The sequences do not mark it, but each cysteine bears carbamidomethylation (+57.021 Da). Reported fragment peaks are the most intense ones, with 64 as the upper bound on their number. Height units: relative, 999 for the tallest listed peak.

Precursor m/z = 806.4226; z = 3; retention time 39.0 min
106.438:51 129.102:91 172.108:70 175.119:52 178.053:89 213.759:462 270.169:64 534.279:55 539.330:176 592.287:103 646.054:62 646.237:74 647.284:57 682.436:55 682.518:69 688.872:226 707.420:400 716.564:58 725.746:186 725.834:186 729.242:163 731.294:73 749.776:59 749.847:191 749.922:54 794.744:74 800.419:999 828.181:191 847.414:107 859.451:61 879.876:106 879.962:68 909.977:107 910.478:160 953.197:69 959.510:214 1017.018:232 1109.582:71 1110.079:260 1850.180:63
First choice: QAGKDVTLRDEPGSQQPAPGPIR
Est. probability: 0.90
PTMs: none
Formula: C102H169N33O35
Monoisotopic mass: 2416.2459 Da
Precursor mass error: +0.0 ppm
Explained intensity: 43%
Precursor neutral mass: 2416.246 Da
Annotation:
172.108	a2
175.119	y1
270.169	y5^2
534.279	b10-17^2
539.330	y5
707.420	y7
800.419	prec-18^3
847.414	b16-17^2
859.451	y16^2
909.977	y17^2
910.478	y17^2 13C
959.510	y18^2
1109.582	y21^2

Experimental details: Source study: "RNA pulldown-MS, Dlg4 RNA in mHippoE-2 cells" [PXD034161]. Organism of origin: Mus musculus. Experimental condition: strain: mHippoE-2; material: hippocampal cell line lysate; extract: RNA pulldown, streptavidin-agarose, biotin elution. Proteolysis: trypsin. The instrument used was Q Exactive HF.